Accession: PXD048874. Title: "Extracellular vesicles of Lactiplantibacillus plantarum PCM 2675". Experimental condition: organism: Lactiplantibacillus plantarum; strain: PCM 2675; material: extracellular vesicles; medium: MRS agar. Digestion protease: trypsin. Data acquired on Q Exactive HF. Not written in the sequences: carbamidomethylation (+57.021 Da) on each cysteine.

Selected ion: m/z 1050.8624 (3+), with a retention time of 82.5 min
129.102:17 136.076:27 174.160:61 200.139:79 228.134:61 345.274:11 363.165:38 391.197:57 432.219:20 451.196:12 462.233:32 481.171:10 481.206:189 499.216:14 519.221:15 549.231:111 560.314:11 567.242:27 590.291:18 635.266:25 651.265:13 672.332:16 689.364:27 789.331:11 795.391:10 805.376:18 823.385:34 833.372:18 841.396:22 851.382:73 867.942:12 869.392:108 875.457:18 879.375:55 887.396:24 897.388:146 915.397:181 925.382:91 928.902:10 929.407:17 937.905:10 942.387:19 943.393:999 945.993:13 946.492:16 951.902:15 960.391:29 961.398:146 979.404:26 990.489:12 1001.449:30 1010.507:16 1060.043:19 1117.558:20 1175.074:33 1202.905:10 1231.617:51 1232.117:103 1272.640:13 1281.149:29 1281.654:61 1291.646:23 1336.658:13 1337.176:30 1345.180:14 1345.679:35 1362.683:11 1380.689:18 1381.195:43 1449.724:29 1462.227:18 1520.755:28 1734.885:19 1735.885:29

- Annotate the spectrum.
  {"432.219": "y(4)", "560.314": "y(5)", "875.457": "y(8)", "990.489": "y(9)", "1291.646": "y(12)", "1362.683": "y(13)", "1449.724": "y(14)", "1520.755": "y(15)", "1734.885": "y(17)", "867.942": "y(17)++", "945.993": "y(19)++", "1010.507": "y(20)++", "1060.043": "y(21)++", "1117.558": "y(22)++", "1175.074": "y(23)++", "1231.617": "y(24)++", "1281.149": "y(25)++", "1345.180": "y(26)++", "1380.689": "y(27)++", "1462.227": "y(28)++", "228.134": "b(2)", "391.197": "b(3)", "462.233": "b(4)", "590.291": "b(5)", "689.364": "b(6)", "129.102": "y(1)-H2O", "1272.640": "y(25)-NH3++", "1336.658": "y(26)-NH3++", "672.332": "b(6)-NH3", "200.139": "a(2)", "363.165": "int(YAQ)", "136.076": "imm. Y", "946.492": "y(19)++ M+1", "1232.117": "y(24)++ M+1", "1281.654": "y(25)++ M+1", "1345.679": "y(26)++ M+1", "1381.195": "y(27)++ M+1", "1735.885": "y(17) M+1"}

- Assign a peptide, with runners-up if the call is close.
  NIYAQVIDDVEGVTLASASTLDSEVKGNNK
Certainty: 99%

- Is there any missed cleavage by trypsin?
  It contains 1, located after K26.

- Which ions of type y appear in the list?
  y4, y5, y8, y9, y12, y13, y14, y15, y17, y19, y20, y21, y22, y23, y24, y25, y26, y27 and y28.